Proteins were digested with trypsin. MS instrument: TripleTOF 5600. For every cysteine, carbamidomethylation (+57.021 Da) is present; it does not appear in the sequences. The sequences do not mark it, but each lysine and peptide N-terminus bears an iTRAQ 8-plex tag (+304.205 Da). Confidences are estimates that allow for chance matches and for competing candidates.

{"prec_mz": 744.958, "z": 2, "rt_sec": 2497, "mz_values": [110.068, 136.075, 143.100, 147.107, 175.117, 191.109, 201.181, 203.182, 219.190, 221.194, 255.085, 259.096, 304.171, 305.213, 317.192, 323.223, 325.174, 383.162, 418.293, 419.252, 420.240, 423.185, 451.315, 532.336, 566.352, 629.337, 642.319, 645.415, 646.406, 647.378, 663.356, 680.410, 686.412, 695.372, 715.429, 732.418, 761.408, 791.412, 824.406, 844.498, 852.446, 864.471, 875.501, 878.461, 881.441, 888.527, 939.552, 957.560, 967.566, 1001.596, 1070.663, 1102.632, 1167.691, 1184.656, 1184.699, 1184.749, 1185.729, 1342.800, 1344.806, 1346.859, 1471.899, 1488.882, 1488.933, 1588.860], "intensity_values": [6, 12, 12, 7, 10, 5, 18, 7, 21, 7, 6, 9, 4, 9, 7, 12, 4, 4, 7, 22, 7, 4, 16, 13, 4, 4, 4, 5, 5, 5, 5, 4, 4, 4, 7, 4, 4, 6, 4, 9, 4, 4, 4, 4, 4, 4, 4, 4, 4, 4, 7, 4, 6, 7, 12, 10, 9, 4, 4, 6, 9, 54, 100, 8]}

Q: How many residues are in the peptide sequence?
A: Length: 10 residues.

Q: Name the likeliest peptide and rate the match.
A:
1) NLIENLTVLR | confident

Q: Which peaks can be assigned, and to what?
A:
175.12  y_1
715.43  y_6
844.50  y_7
957.56  y_8
1070.66  y_9
419.25  b_1
532.34  b_2
645.42  b_3
888.53  b_5
1001.60  b_6
1102.63  b_7
939.55  y_8-18
1184.70  b_8-17
305.21  cleaved tag

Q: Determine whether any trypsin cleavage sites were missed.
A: There are none.

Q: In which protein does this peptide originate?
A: Glucose-6-phosphate 1-dehydrogenase (Ahy_A06g027291, A0A445CN56), residues 810 to 819.

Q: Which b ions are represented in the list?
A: b1, b2, b3, b5, b6 and b7.

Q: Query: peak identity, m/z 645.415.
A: The identity of the m/z 645.415 peak is b_3: the first 3 residues (NLI), charge 1+.